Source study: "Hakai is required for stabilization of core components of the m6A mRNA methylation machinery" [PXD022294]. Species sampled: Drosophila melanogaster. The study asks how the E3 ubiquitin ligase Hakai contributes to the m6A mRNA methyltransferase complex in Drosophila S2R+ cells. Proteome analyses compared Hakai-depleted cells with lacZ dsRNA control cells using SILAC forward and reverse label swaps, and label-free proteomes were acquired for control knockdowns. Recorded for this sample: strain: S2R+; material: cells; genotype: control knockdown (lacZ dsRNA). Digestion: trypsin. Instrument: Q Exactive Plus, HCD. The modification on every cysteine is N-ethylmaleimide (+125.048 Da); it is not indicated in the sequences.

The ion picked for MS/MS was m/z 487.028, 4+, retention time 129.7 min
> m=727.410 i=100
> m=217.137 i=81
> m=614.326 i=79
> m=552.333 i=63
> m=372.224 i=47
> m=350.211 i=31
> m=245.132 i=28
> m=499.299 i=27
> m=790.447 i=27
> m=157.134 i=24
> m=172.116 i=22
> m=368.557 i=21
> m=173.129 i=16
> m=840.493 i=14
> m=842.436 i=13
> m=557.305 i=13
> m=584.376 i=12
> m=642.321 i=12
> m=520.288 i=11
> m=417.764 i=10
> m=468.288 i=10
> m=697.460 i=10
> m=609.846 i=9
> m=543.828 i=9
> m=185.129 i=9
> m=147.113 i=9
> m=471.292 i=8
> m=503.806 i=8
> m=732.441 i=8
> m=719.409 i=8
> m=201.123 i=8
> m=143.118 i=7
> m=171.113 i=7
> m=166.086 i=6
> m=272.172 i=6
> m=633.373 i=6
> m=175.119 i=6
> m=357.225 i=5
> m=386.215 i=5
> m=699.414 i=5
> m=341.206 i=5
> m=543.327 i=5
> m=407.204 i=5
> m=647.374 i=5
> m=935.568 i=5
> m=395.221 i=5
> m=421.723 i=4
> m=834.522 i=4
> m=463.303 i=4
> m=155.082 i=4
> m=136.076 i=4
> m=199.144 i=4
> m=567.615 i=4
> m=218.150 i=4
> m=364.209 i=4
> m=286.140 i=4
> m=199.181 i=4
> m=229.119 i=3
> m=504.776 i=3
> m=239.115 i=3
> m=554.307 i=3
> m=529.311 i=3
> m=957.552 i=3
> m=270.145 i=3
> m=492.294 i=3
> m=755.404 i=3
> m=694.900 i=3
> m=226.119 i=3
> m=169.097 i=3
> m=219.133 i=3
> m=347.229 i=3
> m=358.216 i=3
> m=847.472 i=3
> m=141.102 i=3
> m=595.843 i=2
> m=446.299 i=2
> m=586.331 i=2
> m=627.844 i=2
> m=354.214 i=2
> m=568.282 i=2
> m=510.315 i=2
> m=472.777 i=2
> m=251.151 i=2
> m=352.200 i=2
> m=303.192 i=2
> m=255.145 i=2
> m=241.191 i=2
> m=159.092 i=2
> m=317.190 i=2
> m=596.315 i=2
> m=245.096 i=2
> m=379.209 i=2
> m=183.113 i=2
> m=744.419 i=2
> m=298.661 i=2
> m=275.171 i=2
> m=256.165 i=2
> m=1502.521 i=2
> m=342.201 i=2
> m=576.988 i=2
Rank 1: SLRAEGLDPATHLIVPGAK 99%
Modified residues: none
Chemical formula: C86H145N25O26
Cleavages seen: 16 of 18
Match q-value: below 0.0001
Species: Drosophila melanogaster
Precursor neutral mass: 1944.083 Da
Stretches of unproven order: S1-L2, A4-E5
Assigned peaks: 727.410 b7, 614.326 b6, 552.333 y11++, 372.224 y4, 368.557 y11+++, 173.129 a2, 842.436 b8, 557.305 b5, 584.376 y6, 520.288 internal PATHL, 417.764 y8++, 468.288 y9++, 697.460 y7, 609.846 y12++, 147.113 y1, 471.292 y5, 503.806 y10++, 201.123 b2, 143.118 internal GL-CO, 171.113 internal GL, 633.373 internal PATHLI, 357.225 b3, 699.414 a7, 543.327 y11-H2O++, 407.204 internal PATH, 935.568 y9, 421.723 b8++, 834.522 y8, 463.303 internal HLIV, 155.082 internal PG, 218.150 y2, 364.209 b7++, 286.140 internal GLD, 229.119 internal LD, 239.115 internal TH, 529.311 a5, 270.145 internal PAT, 694.900 y14++, 226.119 internal PGA, 169.097 internal PA, 141.102 internal PA-CO, 586.331 a6, 354.214 y4-H2O, 251.151 internal HL, 352.200 internal THL, 596.315 b6-H2O, 183.113 b2-H2O, 298.661 b6-H2O++, 275.171 y3